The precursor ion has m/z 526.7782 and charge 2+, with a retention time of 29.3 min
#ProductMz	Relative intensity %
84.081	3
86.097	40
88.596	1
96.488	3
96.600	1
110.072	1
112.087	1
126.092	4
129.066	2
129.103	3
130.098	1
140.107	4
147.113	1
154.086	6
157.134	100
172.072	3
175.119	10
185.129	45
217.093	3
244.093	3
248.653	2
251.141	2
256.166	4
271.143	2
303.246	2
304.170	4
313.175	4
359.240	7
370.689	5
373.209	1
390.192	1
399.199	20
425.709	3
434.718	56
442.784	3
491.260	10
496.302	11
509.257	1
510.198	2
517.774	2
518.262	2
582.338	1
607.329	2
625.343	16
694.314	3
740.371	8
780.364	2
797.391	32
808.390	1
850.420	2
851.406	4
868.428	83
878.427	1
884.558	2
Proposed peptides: {"AIAGDEHK(+56.03)R": "strong"}
Modified residues: propionylation on K8 | Chemical formula: C44H73N15O15 | Monoisotopic mass: 1051.5411 Da | Matched intensity: 90% | Backbone bonds with an ion: 8 of 8 | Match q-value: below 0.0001 | Protein's organism: Homo sapiens | Neutral mass: 1051.542 Da | Order taken from the database: none
Fragment ions: 157.134 [a2], 868.428 [y7], 434.718 [y7²⁺], 185.129 [b2], 86.097 [imm L/I], 797.391 [y6], 399.199 [y6²⁺], 625.343 [y4], 496.302 [y3], 175.119 [y1], 491.260 [y8²⁺], 740.371 [y5], 359.240 [y2], 370.689 [y5²⁺], 256.166 [b3], 304.170 [y4-H2O²⁺], 851.406 [y7-NH3], 313.175 [y4²⁺], 694.314 [b7], 244.093 [AGD internal], 425.709 [y7-H2O²⁺], 607.329 [y4-H2O], 850.420 [y7-H2O], 129.066 [AG internal], 518.262 [p-NH3²⁺], 780.364 [y6-NH3], 517.774 [p-H2O²⁺], 390.192 [y6-H2O²⁺], 112.087 [imm R-NH3], 110.072 [imm H]

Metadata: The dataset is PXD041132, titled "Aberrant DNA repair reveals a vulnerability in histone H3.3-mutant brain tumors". The sample analysed here came from Homo sapiens. The study asks how pediatric glioma histone H3.3 mutations (K27M, G34R, G34V) affect histone modifications alongside aberrant DNA repair. U2OS cells expressing SNAP-tagged wild-type or mutant H3.3 were extracted, and histone bands were profiled for post-translational modifications by label-free LC-MS/MS, with solvent blanks included. Recorded for this sample: strain: U2OS; material: cells (histone gel bands from total extract). Digest: trypsin. Mass spectrometer Q Exactive HF, fragmentation HCD.